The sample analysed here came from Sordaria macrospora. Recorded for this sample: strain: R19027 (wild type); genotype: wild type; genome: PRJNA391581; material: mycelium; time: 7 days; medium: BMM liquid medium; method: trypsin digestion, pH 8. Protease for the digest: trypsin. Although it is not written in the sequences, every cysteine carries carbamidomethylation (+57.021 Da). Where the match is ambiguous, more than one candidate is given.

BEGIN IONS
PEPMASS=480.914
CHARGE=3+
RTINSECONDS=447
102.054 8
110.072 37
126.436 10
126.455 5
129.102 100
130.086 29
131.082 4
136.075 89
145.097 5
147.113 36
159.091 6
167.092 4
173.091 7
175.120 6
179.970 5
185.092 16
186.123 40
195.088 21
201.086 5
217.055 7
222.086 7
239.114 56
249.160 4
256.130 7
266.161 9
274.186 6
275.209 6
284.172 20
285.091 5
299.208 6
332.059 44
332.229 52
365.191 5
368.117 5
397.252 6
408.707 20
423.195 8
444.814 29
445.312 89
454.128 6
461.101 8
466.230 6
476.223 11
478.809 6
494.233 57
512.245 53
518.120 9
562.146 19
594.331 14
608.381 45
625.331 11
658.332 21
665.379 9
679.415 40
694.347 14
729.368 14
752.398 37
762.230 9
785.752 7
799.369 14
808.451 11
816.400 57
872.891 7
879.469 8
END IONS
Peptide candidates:
1. THTTAISANM(ox)LHK [99%]
Modifications: oxidation on M10; Chemical formula: C60H101N19O20S; Calculated mass: 1439.7191 Da; Matched intensity: 44%; Protein: Phenylalanine--tRNA ligase alpha subunit (SMACR_09396, A0A8S8ZH54); Protein positions: 342-354; Organism: Sordaria macrospora; Order not shown by the fragments: T1-H2, T3-A5, N9-M10
Marked peaks: 110.072 [H immonium], 129.102 [y1-H2O], 130.086 [y1-NH3], 147.113 [y1], 239.114 [b2], 266.161 [y2-H2O], 284.172 [y2], 365.191 [y6^2], 397.252 [y3], 408.707 [y7^2], 423.195 [b4-H2O], 494.233 [b5-H2O], 512.245 [b5], 594.331 [y5-CH4SO], 625.331 [b6], 658.332 [y5], 694.347 [b7-H2O], 729.368 [y6], 799.369 [y7-NH3], 816.400 [y7]